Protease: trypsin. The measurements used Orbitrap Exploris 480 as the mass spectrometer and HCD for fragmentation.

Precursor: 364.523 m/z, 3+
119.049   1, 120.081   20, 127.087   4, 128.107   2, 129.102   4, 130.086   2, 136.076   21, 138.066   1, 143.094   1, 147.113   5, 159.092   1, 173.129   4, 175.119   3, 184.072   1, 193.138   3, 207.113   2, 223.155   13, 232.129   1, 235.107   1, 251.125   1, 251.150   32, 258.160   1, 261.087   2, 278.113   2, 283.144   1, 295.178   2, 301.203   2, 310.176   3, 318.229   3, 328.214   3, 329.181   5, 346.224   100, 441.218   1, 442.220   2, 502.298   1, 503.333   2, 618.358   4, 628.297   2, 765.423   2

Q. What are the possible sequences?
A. YYFDSIKR
Confidence in the match: 99%

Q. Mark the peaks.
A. 120.08 imm F; 136.08 imm Y; 175.12 y1; 503.33 y4; 618.36 y5; 765.42 y6

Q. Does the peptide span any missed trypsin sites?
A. 1 skipped, after K7.

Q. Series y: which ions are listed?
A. y1, y4, y5 and y6.